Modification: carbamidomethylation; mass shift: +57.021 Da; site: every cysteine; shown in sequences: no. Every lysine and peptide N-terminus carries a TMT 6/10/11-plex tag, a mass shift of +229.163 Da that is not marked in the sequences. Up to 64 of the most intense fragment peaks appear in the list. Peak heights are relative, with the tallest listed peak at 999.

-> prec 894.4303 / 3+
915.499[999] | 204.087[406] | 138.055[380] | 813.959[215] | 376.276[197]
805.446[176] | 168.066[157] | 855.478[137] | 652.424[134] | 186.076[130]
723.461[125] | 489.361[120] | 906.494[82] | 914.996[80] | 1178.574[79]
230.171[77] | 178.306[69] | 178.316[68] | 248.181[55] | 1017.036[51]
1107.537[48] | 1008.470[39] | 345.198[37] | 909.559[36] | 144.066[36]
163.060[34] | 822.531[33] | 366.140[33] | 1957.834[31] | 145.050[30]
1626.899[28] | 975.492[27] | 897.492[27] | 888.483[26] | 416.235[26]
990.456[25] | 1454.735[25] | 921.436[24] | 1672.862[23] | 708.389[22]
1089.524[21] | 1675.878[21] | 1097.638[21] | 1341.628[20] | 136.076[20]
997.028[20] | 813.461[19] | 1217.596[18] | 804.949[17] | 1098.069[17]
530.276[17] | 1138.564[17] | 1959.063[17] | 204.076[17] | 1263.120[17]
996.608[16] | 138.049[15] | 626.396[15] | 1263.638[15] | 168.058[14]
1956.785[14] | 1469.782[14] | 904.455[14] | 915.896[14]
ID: DAN(HexNAc2Hex4)TSSVAYIK 0.90
Elemental formula: C106[13C]8H187N17[15N]2O53
Calculated mass: 2680.2731 Da
Intensity explained: 70%
Cleavages seen: 9 of 10
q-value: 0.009
Residues whose order the peaks leave open: T4-S5
Peaks accounted for: 915.499 Y1^2, 204.087 oxonium HexNAc, 138.055 oxonium HexNAc fragment, 813.959 Y0^2, 376.276 y1, 168.066 oxonium HexNAc-2H2O, 652.424 y3, 186.076 oxonium HexNAc-H2O, 723.461 y4, 489.361 y2, 230.171 cleaved tag, 1017.036 Y2^2, 345.198 b1, 909.559 y6, 144.066 oxonium HexNAc fragment, 822.531 y5, 366.140 oxonium HexHexNAc, 1626.899 Y0, 975.492 b8, 416.235 b2, 1097.638 y8, 136.076 imm Y, 1098.069 Y3^2, 530.276 b3, 1138.564 b9, 904.455 b7

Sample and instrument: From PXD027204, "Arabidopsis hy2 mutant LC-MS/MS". The sample derives from Arabidopsis thaliana. Sample details: strain: Col-4; material: seedlings; genotype: wild type; medium: half-strength Murashige and Skoog, 1% sucrose, agar; fraction: 5. Proteolytic enzyme: trypsin. Spectra were recorded on Orbitrap Fusion Lumos using HCD fragmentation.